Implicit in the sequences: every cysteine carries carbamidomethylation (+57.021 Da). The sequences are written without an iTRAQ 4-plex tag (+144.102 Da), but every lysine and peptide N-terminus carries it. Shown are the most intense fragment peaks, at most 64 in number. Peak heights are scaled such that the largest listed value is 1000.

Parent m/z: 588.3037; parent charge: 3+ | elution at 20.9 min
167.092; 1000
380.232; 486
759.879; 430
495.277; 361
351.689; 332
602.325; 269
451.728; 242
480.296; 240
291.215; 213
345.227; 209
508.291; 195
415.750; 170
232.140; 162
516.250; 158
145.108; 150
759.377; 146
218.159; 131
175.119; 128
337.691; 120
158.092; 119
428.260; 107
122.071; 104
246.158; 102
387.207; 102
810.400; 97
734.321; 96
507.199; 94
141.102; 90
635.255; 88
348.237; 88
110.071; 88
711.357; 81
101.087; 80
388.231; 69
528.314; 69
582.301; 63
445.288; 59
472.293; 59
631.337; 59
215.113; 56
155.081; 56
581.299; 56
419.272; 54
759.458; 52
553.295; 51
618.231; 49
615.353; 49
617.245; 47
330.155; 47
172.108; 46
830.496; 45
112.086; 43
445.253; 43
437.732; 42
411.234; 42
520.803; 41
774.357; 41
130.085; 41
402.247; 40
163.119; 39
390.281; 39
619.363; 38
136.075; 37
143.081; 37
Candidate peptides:
1. TPCVGDKDSSPGVR (90%)
Modifications: only the fixed ones
Formula: C67[13C]6H123N21[15N]2O25S
Calculated monoisotopic mass: 1761.8923 Da
Precursor mass error: -1.7 ppm
Matched intensity: 22%
Backbone bonds with an ion: 5 of 13
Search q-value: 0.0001
Protein match: Aggrecan core protein (ACAN, P16112)
Protein positions: 543-556
Species: Homo sapiens
Observed mass: 1761.889 Da
Stretches of unproven order: P2-D6, K7-D8, P11-V13
Annotation:
112.086: imm. R-NH3
145.108: tag ion
158.092: y(1)-NH3
175.119: y(1)
218.159: a(1)
246.158: b(1)
411.234: y(4)-NH3
428.260: y(4)
495.277: y(8)++
581.299: b(8)++
582.301: precursor-H2O+++
602.325: y(6)
759.377: y(13)++
774.357: b(6)

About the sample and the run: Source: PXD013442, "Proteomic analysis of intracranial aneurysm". Origin (species): Homo sapiens. Sample conditions: material: brain vessel tissue; groups in itraq mix: control and three intracranial aneurysm subgroups (pooled). Digested with trypsin. Fragment spectra were generated by HCD and measured on LTQ Orbitrap.